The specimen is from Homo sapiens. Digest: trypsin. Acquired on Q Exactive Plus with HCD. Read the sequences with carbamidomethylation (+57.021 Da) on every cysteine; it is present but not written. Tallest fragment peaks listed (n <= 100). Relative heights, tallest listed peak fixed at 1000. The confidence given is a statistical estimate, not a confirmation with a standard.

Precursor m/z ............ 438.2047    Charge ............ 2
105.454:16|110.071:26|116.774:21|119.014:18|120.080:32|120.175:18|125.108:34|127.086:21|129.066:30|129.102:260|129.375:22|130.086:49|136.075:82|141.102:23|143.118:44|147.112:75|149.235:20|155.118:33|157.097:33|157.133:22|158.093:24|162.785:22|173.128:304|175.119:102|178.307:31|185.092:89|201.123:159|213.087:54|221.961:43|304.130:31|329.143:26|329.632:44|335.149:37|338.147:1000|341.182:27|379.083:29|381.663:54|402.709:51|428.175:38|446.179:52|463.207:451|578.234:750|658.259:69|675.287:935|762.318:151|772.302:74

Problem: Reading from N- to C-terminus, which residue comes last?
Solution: Arginine, written R.

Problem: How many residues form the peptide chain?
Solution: Its length is 7 residues.

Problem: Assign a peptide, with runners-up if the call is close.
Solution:
1) LSPDQCR, 99%

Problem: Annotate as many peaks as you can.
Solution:
ion	m/z
int. SP-CO	157.10
y1-NH3	158.09
a2	173.13
y1	175.12
int. SP	185.09
b2	201.12
int. PD	213.09
y5-H2O++	329.14
y5-NH3++	329.63
y2	335.15
y5++	338.15
y6++	381.66
int. SPDQ	428.18
y3-NH3	446.18
y3	463.21
y4	578.23
y5-NH3	658.26
y5	675.29
y6	762.32